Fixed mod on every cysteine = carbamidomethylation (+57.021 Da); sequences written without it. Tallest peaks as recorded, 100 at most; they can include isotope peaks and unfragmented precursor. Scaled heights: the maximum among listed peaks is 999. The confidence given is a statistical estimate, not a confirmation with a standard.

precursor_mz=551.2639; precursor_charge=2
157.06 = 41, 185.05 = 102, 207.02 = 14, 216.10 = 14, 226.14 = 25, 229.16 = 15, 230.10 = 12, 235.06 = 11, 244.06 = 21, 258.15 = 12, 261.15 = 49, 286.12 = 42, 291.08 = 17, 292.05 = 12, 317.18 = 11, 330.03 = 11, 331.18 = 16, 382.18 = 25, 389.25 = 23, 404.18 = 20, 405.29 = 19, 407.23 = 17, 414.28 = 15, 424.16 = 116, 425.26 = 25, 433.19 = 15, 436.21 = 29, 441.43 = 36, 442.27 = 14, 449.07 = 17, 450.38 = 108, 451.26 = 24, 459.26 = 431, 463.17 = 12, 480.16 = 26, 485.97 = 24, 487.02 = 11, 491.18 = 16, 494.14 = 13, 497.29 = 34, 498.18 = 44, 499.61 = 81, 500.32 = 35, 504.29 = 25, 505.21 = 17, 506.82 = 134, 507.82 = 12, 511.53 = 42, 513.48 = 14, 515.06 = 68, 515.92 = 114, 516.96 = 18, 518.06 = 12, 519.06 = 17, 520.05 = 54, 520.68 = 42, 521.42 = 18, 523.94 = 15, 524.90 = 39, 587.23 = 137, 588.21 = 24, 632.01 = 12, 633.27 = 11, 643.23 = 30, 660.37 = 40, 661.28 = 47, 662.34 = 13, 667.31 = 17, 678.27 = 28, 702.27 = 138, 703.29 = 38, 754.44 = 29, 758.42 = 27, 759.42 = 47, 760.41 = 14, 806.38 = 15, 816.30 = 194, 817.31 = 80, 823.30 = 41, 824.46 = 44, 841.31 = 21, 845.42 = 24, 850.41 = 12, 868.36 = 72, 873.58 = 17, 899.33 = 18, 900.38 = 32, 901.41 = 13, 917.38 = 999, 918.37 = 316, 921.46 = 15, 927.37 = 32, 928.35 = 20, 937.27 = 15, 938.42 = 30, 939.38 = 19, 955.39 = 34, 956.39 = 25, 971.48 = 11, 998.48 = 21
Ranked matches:
1. AITNDYYNK, 0.99
Chemical formula: C49H72N12O17 | Theoretical neutral mass: 1100.5138 Da | Mass error: -0.5 ppm | Intensity explained: 69% | Cleavages seen: 8 of 8 | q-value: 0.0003 | Protein match: Membrane lipoprotein (mhp640, Q5ZZR7) | Position in protein: 524-532 | Order not shown by the fragments: none
Explained peaks: a2 (157.06), b2 (185.05), y2-NH3 (244.06), y2 (261.15), b3 (286.12), b4-H2O (382.18), y3 (424.16), y3 isotope (425.26), y7-H2O++ (450.38), y7++ (459.26), b5-NH3 (498.18), y8-H2O++ (506.82), y8++ (515.92), y4 (587.23), y4 isotope (588.21), b6-NH3 (661.28), b6-NH3 isotope (662.34), b6 (678.27), y5 (702.27), y5 isotope (703.29), y6 (816.30), y6 isotope (817.31), b7-H2O (823.30), b7 (841.31), y7-NH3 (900.38), y7-NH3 isotope (901.41), y7 (917.38), y7 isotope (918.37), a8 (927.37), b8-NH3 (938.42), b8-NH3 isotope (939.38), b8 (955.39), b8 isotope (956.39)

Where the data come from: Organisms in this study: Mesomycoplasma hyopneumoniae 232 and Mycoplasma feriruminatoris. Experimental condition: strain: 232; material: cells; medium: Hayflick medium without glucose with 0.5% sodium pyruvate; time: 48 h growth. Proteins were proteolysed with trypsin. The measurements used LTQ Orbitrap Velos as the mass spectrometer and CID for fragmentation. MS2 resolution: low (0.5 m/z tolerance).